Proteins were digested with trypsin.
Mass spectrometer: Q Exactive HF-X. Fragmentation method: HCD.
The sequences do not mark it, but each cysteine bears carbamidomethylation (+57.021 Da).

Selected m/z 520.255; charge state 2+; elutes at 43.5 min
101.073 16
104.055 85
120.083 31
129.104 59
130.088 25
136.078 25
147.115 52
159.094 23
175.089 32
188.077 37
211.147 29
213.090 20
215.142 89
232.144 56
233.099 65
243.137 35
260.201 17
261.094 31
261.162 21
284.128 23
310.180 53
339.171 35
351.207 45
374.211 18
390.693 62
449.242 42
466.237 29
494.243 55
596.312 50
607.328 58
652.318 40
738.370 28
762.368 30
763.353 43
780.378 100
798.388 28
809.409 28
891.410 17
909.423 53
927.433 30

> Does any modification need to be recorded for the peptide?
No, there is none to report.

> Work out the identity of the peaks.
| m/z | ion |
|---|---|
| 104.055 | imm. M |
| 120.083 | imm. F |
| 213.090 | b2-18 |
| 232.144 | y2 |
| 284.128 | b3-18 |
| 494.243 | y4 |
| 607.328 | y5 |
| 738.370 | y6 |
| 809.409 | y7 |

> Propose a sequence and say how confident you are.
ETAMLFDGR
Estimated confidence: 99%

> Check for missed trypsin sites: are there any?
None.